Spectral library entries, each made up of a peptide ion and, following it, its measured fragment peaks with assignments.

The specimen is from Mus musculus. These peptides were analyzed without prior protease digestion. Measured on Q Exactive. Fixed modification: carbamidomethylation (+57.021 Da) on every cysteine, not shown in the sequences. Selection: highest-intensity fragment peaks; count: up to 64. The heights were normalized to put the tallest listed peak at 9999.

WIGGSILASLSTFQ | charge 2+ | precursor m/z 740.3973
103.054: 506 / 110.071: 1378 / 115.087: 645 / 120.081: 9999 "immonium F" / 129.102: 2888 / 130.049: 3630 "y1-NH3" /
136.075: 1182 / 147.076: 9066 "y1" / 159.091: 1278 "immonium W" / 173.128: 436 "int SI-CO" / 183.113: 529 "int SI-H2O" / 185.128: 484 "int LA" /
200.139: 1359 / 201.123: 850 "int SI" / 203.102: 911 / 207.098: 831 / 221.127: 534 "int TF-CO" / 226.118: 896 /
228.134: 744 "int IGG" / 234.123: 438 / 249.123: 977 "int TF" / 253.165: 456 / 272.175: 2944 "a2" / 277.117: 1276 "y2-NH3" /
294.144: 5556 "y2" / 297.155: 559 / 299.061: 563 / 300.169: 1116 "b2" / 315.166: 478 "int IGGS" / 318.144: 797 /
369.190: 431 / 395.191: 503 "y3" / 428.250: 534 / 481.277: 446 / 482.215: 483 / 483.230: 637 "b5-H2O" /
500.251: 426 / 501.244: 560 "b5" / 509.290: 704 / 518.260: 517 / 568.307: 498 / 586.328: 432 /
596.315: 1053 "b6-H2O" / 614.328: 852 "b6" / 667.352: 510 / 681.391: 578 / 685.361: 438 / 699.409: 571 /
727.412: 577 "b7" / 768.421: 554 / 780.435: 528 "b8-H2O" / 798.451: 705 "b8" / 827.430: 539 / 867.472: 2391 "b9-H2O" /
885.490: 441 / 888.455: 586 / 918.488: 670 / 980.541: 664 / 1017.503: 737 / 1067.585: 435 "b11-H2O" /
1194.584: 438 / 1244.623: 430 / 1835.943: 646 / 1949.039: 544
Estimated confidence: 0.99

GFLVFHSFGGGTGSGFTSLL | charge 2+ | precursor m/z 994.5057
101.069: 964 / 110.071: 1869 "immonium H" / 120.081: 9999 "immonium F" / 129.102: 4179 / 136.075: 2558 / 138.055: 716 /
159.091: 907 / 169.133: 880 / 171.076: 1413 / 173.128: 2946 "int SL-CO" / 177.101: 1717 "a2" / 179.048: 1118 /
183.149: 1023 / 197.128: 912 / 201.123: 3532 "int SL" / 226.118: 967 / 245.185: 2480 "y2" / 249.122: 859 "int FT" /
284.160: 1557 / 288.132: 727 / 292.129: 850 "int SFG" / 318.179: 3195 "b3" / 375.165: 1131 / 409.186: 2062 /
417.250: 877 "b4" / 667.315: 980 "b14-H2O(2+)" / 701.378: 1977 "b6" / 788.410: 1683 "b7" / 917.466: 1606 "b8-H2O" / 918.483: 763 /
935.477: 1770 "b8" / 985.487: 699 "precursor-H2O(2+)" / 992.498: 2367 "b9" / 1003.506: 685 / 1015.506: 837 / 1021.518: 716 "a10" /
1049.515: 2561 "b10" / 1080.551: 758 / 1106.539: 3200 "b11" / 1189.577: 2013 "b12-H2O" / 1207.587: 3288 "b12" / 1246.600: 1224 "b13-H2O" /
1264.606: 2308 "b13" / 1315.625: 1373 / 1322.644: 690 / 1333.631: 1701 "b14-H2O" / 1351.641: 2304 "b14" / 1372.633: 1503 /
1390.660: 4602 "b15-H2O" / 1408.659: 6562 "b15" / 1491.710: 1147 / 1509.716: 1710 / 1527.727: 2839 "a16" / 1537.723: 1946 "b16-H2O" /
1555.728: 5380 "b16" / 1620.745: 1233 / 1638.771: 2312 "b17-H2O" / 1656.761: 3108 "b17" / 1689.780: 1808 / 1707.778: 2929 /
1725.793: 3315 "b18-H2O" / 1792.876: 799 / 1820.879: 861 / 1838.872: 1138 "b19-H2O"
Estimated confidence: 0.90

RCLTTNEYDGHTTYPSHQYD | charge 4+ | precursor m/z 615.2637
101.071: 894 "immonium Q" / 102.055: 2279 "immonium E" / 110.071: 5522 "immonium H" / 120.081: 1771 / 129.102: 1770 / 134.044: 1420 "y1" /
136.076: 9999 "immonium Y" / 155.081: 814 / 173.092: 871 / 185.092: 814 "int PS" / 195.088: 712 "int GH" / 216.097: 1597 "int TN" /
226.081: 709 "int NE-H2O" / 244.092: 1025 "int NE" / 247.107: 698 / 270.144: 1654 / 297.107: 845 "y2" / 310.114: 794 "int DGH" /
317.138: 3098 "b2" / 402.227: 3447 "a3" / 407.154: 1328 "y3-H2O" / 425.164: 812 "y3" / 430.222: 4194 "b3" / 445.177: 924 /
450.209: 1937 "int PSHQ" / 485.263: 1162 / 503.277: 1147 "a4" / 513.261: 4355 "b4-H2O" / 531.269: 6728 "b4" / 562.223: 1522 "y4" /
568.301: 782 / 588.289: 813 / 596.294: 1931 / 604.323: 895 "a5" / 613.268: 939 "int PSHQY" / 632.317: 3518 "b5" /
701.787: 848 "y12-H2O(2+)" / 702.279: 723 "y12-NH3(2+)" / 729.276: 1052 "y6-NH3" / 746.308: 9193 "y6" / 840.350: 1117 / 875.401: 3249 "b7" /
909.369: 1256 "y7" / 957.422: 821 / 975.432: 897 / 1010.418: 868 "y8" / 1111.473: 1153 "y9" / 1124.467: 1343 /
1269.510: 840 / 1287.526: 2983 "y11-H2O" / 1305.521: 1323 / 1385.536: 805 / 1420.573: 3537 "y12" / 1431.588: 782 "b12-NH3" /
1496.615: 1015 / 1513.631: 1572 / 1531.637: 1643 / 1565.614: 958 "y13-H2O" / 1583.633: 3628 "y13" / 1712.679: 1500 "y14" /
1775.979: 886 / 1826.707: 1160 "y15" / 2577.011: 1010 / 2665.379: 1936
Estimated confidence: 0.99